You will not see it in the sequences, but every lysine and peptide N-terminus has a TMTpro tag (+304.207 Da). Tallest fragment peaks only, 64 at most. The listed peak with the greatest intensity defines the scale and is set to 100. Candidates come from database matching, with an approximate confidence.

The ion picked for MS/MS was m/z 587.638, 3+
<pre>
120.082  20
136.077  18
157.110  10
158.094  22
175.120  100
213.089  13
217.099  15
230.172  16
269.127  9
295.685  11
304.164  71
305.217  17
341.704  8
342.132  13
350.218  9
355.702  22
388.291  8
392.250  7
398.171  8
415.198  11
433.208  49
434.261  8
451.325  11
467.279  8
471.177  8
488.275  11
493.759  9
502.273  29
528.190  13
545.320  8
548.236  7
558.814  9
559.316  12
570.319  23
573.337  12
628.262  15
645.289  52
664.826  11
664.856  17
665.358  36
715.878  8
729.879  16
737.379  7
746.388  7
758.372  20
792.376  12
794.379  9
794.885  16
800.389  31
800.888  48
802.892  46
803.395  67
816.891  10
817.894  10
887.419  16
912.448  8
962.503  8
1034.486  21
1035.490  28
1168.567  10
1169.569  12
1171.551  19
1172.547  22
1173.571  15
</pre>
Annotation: 175.120 -> y1, 304.164 -> y2, 433.208 -> y3, 548.236 -> y4, 645.289 -> y5, 758.372 -> y6, 887.419 -> y7, 1034.486 -> y8, 1171.551 -> y9, 434.261 -> b1, 295.685 -> b2++, 502.273 -> b5++, 558.814 -> b6++, 664.856 -> b8++, 157.110 -> y1-H2O, 158.094 -> y1-NH3, 415.198 -> y3-H2O, 628.262 -> y5-NH3, 573.337 -> b2-NH3, 355.702 -> b3-NH3++, 493.759 -> b5-NH3++, 213.089 -> int PD, 342.132 -> int PDE, 471.177 -> int PDEE, 120.082 -> imm. F, 305.217 -> intact tag, 559.316 -> b6++ isotope, 1172.547 -> y9 isotope
Best candidate: ERHFEIPDEER (very strong)
PTMs: only the fixed ones | Matched intensity: 52% | Bond coverage: 10 of 10 | Species: Mus musculus | Observed mass: 1759.892 Da | Order not shown by the fragments: none

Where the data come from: Organism: Mus musculus. Sample details: run type: fraction series; material: neocortex; fraction: basic pH fraction 30. Peptides were produced with trypsin as the protease. Recorded with HCD fragmentation (instrument: Orbitrap Exploris 480).